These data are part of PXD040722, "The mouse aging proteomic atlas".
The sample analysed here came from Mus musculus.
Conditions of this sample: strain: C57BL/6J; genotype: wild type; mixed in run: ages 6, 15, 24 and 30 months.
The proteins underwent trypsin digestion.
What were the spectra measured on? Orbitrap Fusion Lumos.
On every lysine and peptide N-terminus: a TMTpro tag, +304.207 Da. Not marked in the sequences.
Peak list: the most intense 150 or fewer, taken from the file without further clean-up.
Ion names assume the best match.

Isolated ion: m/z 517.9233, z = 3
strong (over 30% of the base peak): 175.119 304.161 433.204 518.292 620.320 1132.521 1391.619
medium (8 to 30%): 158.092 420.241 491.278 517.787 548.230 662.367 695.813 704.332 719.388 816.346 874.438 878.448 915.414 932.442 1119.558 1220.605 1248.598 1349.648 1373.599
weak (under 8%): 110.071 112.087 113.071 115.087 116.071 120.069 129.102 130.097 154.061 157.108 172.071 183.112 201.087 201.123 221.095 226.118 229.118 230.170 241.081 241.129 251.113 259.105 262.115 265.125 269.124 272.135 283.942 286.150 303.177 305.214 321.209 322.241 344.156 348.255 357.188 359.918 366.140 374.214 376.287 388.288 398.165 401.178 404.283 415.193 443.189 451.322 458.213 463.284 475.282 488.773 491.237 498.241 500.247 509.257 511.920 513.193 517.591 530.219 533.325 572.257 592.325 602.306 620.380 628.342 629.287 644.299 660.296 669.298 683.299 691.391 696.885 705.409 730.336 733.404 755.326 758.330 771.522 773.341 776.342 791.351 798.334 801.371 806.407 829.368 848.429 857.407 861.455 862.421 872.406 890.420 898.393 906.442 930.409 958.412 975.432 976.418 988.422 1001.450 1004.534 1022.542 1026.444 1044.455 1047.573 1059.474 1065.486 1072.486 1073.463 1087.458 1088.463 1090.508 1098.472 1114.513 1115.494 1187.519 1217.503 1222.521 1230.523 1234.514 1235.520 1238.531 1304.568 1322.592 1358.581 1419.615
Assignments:
mz,ion
112.09,imm(R-17)
157.11,y1-18
158.09,y1-17
175.12,y1
201.09,int. AE
201.12,int. EV-28
229.12,int. EV
272.14,int. RD
286.15,y2-18
304.16,y2
305.21,cleaved tag
344.16,y5-17^2
401.18,int. ERD
415.19,y3-18
420.24,b1
433.20,y3
458.21,y7-17^2
463.28,a2
491.28,b2
500.25,int. VERD
511.92,precursor-18^3
530.22,y4-18
548.23,y4
592.33,a3
602.31,b3-18
620.32,b3
691.39,a4
704.33,y5
719.39,b4
816.35,y6-17
848.43,b5
915.41,y7-17
932.44,y7
1004.53,b6
1044.46,y8-17
1114.51,y9-18
1115.49,y9-17
1119.56,b7
1132.52,y9
1220.61,a8
1248.60,b8
Proposed peptides:
1) DAEVERDEER, 99%
Elemental formula: C56[13C]7H103N17[15N]2O26 | Precursor error: -1.1 ppm | Matched intensity: 54% | Bond coverage: 9 of 9 | Source protein: Myosin-14 (Myh14, Q6URW6) | Residues: 1621-1630 | Species: Mus musculus | Precursor neutral mass: 1550.748 Da | Stretches of unproven order: none